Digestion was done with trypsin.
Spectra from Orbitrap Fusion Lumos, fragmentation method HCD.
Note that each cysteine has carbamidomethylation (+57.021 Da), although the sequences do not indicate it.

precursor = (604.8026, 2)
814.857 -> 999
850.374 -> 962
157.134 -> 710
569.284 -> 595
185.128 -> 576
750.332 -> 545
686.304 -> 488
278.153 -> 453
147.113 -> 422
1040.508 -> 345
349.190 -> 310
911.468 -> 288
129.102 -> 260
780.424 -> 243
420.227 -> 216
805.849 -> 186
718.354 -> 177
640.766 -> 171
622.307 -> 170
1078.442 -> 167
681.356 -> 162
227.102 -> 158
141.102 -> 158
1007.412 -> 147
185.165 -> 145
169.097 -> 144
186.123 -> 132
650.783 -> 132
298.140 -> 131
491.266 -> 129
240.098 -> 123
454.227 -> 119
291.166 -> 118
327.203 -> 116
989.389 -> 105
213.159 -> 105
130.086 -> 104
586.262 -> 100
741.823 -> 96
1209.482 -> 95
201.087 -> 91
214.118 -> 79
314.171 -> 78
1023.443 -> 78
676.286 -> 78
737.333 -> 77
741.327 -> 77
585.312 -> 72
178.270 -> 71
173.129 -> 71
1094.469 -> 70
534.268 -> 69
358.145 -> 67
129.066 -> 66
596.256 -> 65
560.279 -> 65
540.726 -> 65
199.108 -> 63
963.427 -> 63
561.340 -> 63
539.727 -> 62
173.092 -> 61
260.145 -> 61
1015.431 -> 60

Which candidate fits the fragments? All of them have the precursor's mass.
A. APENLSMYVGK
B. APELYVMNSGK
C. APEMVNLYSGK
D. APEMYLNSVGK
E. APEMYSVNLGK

Which one? C, APEMVNLYSGK. Ion types: b and y; matched: 6 for A, 7 for B, 10 for C, 7 for D and 7 for E.

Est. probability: 0.99
Explained peaks: 569.284 y10^2; 147.113 y1; 1040.508 y9; 911.468 y8; 129.102 y1-18; 780.424 y7; 681.356 y6; 141.102 a2; 169.097 b2; 186.123 y2-18; 298.140 b3; 454.227 y4; 291.166 y3; 327.203 internal VNL; 130.086 y1-17; 358.145 internal PEM; 560.279 y10-18^2
Probably mixed in: LAEQAERYDDMAAAMK/3 at m/z 604.95, with 185.128 b2; 278.153 y2; 314.171 b3; 349.190 y3; 420.227 y4; 491.266 y5; 622.307 y6; 737.333 y7